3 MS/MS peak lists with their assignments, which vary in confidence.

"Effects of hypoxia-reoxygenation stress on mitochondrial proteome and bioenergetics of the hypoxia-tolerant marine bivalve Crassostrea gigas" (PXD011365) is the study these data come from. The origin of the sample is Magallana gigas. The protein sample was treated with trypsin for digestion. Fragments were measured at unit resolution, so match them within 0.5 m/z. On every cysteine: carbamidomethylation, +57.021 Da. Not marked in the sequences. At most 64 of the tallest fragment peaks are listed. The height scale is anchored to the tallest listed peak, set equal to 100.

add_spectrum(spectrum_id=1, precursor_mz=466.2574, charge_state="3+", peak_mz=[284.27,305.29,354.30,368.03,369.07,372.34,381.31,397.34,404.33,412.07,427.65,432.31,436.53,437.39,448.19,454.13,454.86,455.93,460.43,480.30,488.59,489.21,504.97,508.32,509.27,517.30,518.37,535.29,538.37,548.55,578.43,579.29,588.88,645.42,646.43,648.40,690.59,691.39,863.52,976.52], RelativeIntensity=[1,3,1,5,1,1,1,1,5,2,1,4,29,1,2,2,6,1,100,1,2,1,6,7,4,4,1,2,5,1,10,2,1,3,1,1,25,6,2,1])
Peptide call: QLFHPEQLVTGK (prob. 98%)
Mods: none
Formula: C64H101N17O18
Monoisotopic mass: 1395.7510 Da
Backbone bonds with an ion: 7 of 11
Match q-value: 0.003
Precursor neutral mass: 1395.750 Da
Marked peaks:
305.29 → y3
404.33 → y4
436.53 → y8^2
460.43 → precursor-H2O^3
504.97 → y9^2
508.32 → b4-H2O
517.30 → y5
518.37 → y5 iso1
578.43 → y10^2
645.42 → y6
646.43 → y6 iso1
863.52 → b7-NH3

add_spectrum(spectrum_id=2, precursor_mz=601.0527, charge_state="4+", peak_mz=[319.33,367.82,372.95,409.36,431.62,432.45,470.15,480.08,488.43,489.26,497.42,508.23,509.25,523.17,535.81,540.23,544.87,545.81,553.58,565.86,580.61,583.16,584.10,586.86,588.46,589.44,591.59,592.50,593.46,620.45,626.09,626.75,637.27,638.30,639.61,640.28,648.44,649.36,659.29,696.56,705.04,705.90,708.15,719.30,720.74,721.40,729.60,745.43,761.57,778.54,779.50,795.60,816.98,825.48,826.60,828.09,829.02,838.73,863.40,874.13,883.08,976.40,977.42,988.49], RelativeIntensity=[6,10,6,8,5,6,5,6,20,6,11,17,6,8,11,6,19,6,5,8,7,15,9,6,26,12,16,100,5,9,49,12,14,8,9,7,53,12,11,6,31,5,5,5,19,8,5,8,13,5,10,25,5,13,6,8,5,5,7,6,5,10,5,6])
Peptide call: QLFHPEQLISGKEDAANNYAR (prob. 90%) or QLFHPEQLVTGKEDAANNYAR (prob. 5%)
Another sequence also explains some of the peaks.
Mods: none
Formula: C105H161N31O34
Monoisotopic mass: 2400.1822 Da
Backbone bonds with an ion: 8 of 20
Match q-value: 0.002
Precursor neutral mass: 2400.182 Da
Marked peaks (best match):
409.36 → y3
497.42 → b8^2
508.23 → b4-H2O or y14^3
523.17 → y4
588.46 → b10-H2O^2
626.09 → b11^2 or y17^3
637.27 → y5
638.30 → y5 iso1
648.44 → y12^2
705.04 → y13^2
761.57 → y14^2
779.50 → y7
825.48 → y15^2
863.40 → b7-NH3
883.08 → b16^2
976.40 → b8-NH3
977.42 → b8-NH3 iso1

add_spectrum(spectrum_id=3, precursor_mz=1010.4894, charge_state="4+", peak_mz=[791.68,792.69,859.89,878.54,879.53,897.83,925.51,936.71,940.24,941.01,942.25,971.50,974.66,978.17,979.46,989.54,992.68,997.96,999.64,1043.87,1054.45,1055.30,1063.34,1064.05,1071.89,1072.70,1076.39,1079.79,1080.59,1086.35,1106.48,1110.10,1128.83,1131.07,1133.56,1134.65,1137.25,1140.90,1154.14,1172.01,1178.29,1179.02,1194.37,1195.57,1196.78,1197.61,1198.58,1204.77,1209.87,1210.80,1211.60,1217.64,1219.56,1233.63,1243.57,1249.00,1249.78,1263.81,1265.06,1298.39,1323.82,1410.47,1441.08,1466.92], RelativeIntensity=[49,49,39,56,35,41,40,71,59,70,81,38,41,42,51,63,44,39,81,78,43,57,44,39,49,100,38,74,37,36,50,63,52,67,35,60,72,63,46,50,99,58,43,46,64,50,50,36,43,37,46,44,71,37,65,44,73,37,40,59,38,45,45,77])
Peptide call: none found
Precursor neutral mass: 4037.928 Da